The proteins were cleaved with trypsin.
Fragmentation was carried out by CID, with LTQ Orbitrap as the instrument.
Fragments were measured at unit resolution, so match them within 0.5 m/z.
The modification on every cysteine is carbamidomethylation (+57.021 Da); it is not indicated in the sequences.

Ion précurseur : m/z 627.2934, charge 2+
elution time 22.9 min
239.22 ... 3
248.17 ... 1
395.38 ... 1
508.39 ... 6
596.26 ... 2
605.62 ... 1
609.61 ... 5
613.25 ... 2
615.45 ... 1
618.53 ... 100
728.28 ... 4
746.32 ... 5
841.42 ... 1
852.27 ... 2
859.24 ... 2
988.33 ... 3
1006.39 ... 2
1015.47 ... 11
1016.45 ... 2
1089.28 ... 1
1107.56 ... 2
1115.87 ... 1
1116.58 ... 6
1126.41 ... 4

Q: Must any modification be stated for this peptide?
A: No.

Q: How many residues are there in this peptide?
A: Length: 10 residues.

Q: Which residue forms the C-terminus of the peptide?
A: K = lysine.

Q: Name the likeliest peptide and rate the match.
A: HTYNDDLFTK 99%

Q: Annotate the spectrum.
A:
248.17  y2
508.39  y4
1015.47  y8
1116.58  y9
239.22  b2
746.32  b6
1006.39  b8
1107.56  b9
613.25  b5-H2O
728.28  b6-H2O
841.42  b7-H2O
988.33  b8-H2O
618.53  precursor-H2O++
1016.45  y8 isotope

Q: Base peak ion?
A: Ion: precursor-H2O++. m/z: 618.53. Corresponds to the whole peptide after loss of water.

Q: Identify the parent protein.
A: D-3-phosphoglycerate dehydrogenase (CLNEO_00450, A0A136WHU5, Anaerotignum neopropionicum), residues 209 to 218.

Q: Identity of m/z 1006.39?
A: The ion b8 accounts for m/z 1006.39: the first 8 residues (HTYNDDLF), charge 1+.

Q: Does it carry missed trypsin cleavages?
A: None present.